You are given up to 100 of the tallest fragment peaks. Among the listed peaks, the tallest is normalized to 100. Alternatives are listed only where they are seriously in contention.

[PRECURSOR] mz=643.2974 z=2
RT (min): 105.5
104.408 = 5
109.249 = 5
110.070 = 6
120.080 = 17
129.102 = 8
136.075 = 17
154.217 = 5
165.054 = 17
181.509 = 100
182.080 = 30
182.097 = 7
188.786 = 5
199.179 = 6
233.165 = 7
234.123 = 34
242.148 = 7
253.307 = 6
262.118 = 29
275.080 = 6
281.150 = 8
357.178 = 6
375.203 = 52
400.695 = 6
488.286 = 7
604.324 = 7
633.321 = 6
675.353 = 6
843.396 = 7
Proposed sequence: NFILDQC(+57.02)NVY - confident
Modifications: carbamidomethylation on C7; Calculated monoisotopic mass: 1284.5809 Da; Share of listed intensity explained: 48%; Bond coverage: 5 of 9; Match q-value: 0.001; Species: Homo sapiens; Observed mass: 1284.580 Da; Peptide ends: one end was not made by the enzyme
Annotated peaks: 120.080: F immonium; 136.075: Y immonium; 182.080: y1; 234.123: a2; 262.118: b2; 275.080: internal-C(+57.02)N; 281.150: y2; 357.178: internal-LDQ; 375.203: b3; 488.286: b4

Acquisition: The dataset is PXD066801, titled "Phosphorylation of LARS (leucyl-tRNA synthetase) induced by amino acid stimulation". Sample organism: Homo sapiens. The sample: strain: HEK293T; material: cells; genotype: overexpression of FLAG-tagged LARS; extract: anti-FLAG affinity purification, in-gel digest of LARS band. enzyme=trypsin. Note that the instrument was Orbitrap Eclipse.